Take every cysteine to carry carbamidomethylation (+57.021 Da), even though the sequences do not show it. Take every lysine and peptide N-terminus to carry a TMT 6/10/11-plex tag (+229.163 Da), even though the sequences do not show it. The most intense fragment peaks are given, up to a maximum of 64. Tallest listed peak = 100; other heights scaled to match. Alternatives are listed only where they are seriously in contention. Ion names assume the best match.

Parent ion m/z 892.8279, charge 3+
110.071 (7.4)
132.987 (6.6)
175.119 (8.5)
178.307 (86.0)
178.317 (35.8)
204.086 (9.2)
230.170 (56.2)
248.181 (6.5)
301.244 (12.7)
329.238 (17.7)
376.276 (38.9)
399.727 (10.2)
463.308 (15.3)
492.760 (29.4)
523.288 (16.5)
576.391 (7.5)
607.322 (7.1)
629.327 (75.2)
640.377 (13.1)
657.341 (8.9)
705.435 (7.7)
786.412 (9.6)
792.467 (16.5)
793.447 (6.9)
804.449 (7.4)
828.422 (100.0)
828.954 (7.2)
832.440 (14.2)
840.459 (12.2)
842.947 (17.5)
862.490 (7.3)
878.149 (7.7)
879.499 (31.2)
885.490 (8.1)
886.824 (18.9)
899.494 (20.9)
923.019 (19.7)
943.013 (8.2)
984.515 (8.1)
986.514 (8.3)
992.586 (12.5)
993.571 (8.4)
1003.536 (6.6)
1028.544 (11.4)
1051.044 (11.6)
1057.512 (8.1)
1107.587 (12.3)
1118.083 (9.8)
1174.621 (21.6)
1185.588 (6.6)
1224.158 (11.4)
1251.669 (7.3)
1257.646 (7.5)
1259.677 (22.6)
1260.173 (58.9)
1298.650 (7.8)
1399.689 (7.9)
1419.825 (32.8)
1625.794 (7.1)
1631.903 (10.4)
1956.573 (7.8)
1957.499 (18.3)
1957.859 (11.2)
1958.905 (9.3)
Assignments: y1+ = 376.276; y2+ = 463.308; y3+ = 576.391; y4+ = 705.435; y5+ = 792.467; y6+ = 879.499; y7+ = 992.586; y12+ = 1419.825; y14+ = 1631.903; y16++ = 923.019; y19++ = 1118.083; y20++ = 1174.621; b1+ = 329.238; b5+ = 832.440; b7++ = 523.288; b9+ = 1257.646; b9++ = 629.327; b13++ = 786.412; b14++ = 842.947; b15++ = 899.494; b16++ = 943.013; b17++ = 986.514; b18++ = 1051.044; b19++ = 1107.587; b7-NH3+ = 1028.544; a1+ = 301.244; a5+ = 804.449; precursor-H2O+++ = 886.824; cleaved tag = 230.170
Best match: VLCTEGRPDGTGVLLSSELSK, 99%
Molecular formula: C109[13C]8H200N28[15N]2O38S; Calculated monoisotopic mass: 2675.4570 Da; Mass error: +1.8 ppm; Share of listed intensity explained: 48%; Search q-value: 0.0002; Residues the ladder does not order: C3-E5, G6-R7, P8-D9, G10-V13

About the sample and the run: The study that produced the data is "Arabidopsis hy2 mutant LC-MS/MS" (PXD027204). Species of origin: Arabidopsis thaliana. Digestion was done with trypsin. Which instrument and fragmentation? Orbitrap Fusion Lumos and HCD.